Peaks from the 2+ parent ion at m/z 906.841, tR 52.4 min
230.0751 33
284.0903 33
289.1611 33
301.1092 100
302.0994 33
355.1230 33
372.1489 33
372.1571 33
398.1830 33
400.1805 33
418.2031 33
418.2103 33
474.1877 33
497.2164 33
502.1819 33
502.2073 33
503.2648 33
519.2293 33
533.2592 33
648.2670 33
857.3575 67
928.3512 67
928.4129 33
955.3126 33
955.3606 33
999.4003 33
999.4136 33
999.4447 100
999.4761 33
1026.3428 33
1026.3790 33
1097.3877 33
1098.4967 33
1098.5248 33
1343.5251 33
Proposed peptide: ANDAFVAAAS[+79.9663]S[+79.9663]DDEGGR (firm, 99%)
Theoretical neutral mass: 1811.6401 Da; Intensity explained: 37%; Bonds covered: 6 of 16; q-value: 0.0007; Source protein: Histone deacetylase complex subunit SAP30 Sin3 binding domain-containing protein (CHLRE_01g051450v5, A8HNG7); Protein's organism: Chlamydomonas reinhardtii
Peak identities: {"284.0903": "b3-NH3", "289.1611": "y3", "301.1092": "b3", "302.0994": "internal DEG", "355.1230": "b4-NH3", "372.1489": "b4", "418.2031": "y4", "519.2293": "b5", "648.2670": "y6", "955.3126": "y9-H3PO4", "1026.3428": "y10-H3PO4", "1097.3877": "y11-H3PO4", "1343.5251": "y13-H3PO4"}

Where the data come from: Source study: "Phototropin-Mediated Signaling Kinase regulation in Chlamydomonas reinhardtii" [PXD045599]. The specimen is from Chlamydomonas reinhardtii. Enzymatic digestion was performed using trypsin. Spectra from TripleTOF 5600.